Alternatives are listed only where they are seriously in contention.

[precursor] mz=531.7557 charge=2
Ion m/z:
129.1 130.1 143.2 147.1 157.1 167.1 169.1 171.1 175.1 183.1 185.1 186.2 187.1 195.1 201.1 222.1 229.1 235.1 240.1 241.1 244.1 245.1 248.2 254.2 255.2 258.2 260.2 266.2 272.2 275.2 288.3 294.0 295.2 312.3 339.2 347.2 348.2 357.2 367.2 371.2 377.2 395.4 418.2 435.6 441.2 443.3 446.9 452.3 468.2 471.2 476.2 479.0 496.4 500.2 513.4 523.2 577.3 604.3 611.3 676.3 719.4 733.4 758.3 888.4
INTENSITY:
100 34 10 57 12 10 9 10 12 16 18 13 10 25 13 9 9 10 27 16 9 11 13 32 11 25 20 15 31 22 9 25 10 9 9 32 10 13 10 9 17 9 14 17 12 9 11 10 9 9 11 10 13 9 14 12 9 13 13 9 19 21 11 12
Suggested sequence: AGHGEAVM(ox)FK - very strong, 99%
Mods: oxidation on M8
Chemical formula: C46H71N13O14S
Monoisotopic mass: 1061.4964 Da
Source protein: Protein-arginine deiminase type-2 (Padi2, Q08642)
Species: Mus musculus
Observed mass: 1061.497 Da
What each peak is: 129.1 = b2, 147.1 = y1, 294.0 = y2, 266.2 = b3, 248.2 = b3-H2O, 496.4 = y9^2, 604.3 = b7-H2O, 611.3 = y5, 441.2 = y3, 452.3 = b5

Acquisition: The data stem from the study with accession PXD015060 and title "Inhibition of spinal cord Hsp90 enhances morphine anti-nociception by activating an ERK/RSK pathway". Sample species: Mus musculus. The instrument in this experiment was Orbitrap Fusion Lumos. Fragment masses are of low resolution, good to about 0.5 m/z.